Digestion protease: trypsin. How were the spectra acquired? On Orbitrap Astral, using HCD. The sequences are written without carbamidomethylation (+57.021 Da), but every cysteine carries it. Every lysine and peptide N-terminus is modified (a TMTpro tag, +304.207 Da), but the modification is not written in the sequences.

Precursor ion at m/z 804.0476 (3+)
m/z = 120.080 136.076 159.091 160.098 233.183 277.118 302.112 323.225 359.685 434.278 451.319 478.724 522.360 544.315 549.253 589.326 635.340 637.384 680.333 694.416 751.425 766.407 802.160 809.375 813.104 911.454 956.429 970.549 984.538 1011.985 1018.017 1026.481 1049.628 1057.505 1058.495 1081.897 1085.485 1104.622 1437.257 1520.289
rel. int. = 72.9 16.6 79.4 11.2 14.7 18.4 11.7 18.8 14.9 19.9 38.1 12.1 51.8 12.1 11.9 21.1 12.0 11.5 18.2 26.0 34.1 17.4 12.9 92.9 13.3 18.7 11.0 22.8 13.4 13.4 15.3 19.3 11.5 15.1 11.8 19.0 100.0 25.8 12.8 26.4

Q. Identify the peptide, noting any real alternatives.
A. GTGCEFELWDCGGDAK (high)

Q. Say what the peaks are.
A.
  451.319 y(1) +K
  522.360 y(2) +A
  637.384 y(3) +D
  751.425 y(5) +GG
  911.454 y(6) +C
  1026.481 y(7) +D
  680.333 b(4)
  809.375 b(5) +E
  1085.485 b(7) +FE
  277.118 internal EF
  302.112 internal WD
  120.080 immonium F
  159.091 immonium W

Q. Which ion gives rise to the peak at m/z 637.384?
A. mz=637.384; ion=y(3); description=the last 3 residues (DAK), charge 1+